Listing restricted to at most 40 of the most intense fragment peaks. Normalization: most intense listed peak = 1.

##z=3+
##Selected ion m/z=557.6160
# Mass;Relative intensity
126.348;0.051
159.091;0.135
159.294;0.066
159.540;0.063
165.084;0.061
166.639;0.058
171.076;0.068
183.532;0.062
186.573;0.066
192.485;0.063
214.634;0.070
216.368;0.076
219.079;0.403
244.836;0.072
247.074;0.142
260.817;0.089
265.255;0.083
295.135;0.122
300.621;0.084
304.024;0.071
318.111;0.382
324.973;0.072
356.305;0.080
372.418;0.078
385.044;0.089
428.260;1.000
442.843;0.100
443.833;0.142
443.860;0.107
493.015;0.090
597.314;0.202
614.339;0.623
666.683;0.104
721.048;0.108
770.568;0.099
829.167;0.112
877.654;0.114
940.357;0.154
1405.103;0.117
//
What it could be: {"DMAVLEANGGVWPGVR": "90%"}
PTMs: none
Elemental formula: C73H115N21O22S
Error: +0.9 ppm
Intensity explained: 52%
Bond coverage: 4 of 15
Order not shown by the fragments: D1-M2, V4-V11, P13-R16
Assignments:
- 428.260: y4
- 214.634: y4²⁺
- 614.339: y5
- 247.074: b2
- 318.111: b3
- 597.314: y5-NH3
- 219.079: a2
- 159.091: immonium W

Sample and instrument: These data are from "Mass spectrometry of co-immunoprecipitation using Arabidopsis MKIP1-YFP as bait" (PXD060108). This sample is of Arabidopsis thaliana origin. Conditions of this sample: strain: Col-0; extract: anti-YFP co-immunoprecipitate. Proteins were cut into peptides with trypsin. The experiment used Q Exactive as its mass spectrometer. Note that fragments of known charge are reported as if singly charged.